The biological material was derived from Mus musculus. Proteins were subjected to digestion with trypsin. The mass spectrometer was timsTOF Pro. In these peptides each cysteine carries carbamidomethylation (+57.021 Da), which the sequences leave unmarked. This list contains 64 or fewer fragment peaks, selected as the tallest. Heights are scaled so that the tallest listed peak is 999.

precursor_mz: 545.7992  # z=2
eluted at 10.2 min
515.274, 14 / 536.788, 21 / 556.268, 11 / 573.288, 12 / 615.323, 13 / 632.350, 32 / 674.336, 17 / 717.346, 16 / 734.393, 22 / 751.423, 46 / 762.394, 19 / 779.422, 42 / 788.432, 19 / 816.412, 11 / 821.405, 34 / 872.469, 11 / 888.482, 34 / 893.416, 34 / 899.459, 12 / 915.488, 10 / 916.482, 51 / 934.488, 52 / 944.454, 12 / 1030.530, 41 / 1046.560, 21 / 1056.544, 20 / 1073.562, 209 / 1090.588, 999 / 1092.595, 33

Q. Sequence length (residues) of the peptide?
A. 8 residues in total.

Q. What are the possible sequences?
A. RLFTNFHR - confident, 99%

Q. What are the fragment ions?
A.
  536.788 precursor-H2O++
  573.288 y4+
  615.323 b5-NH3+
  632.350 b5+
  674.336 y5+
  751.423 a6+
  762.394 b6-NH3+
  779.422 b6+
  821.405 y6+
  888.482 a7+
  899.459 b7-NH3+
  916.482 b7+
  934.488 y7+
  1090.588 precursor+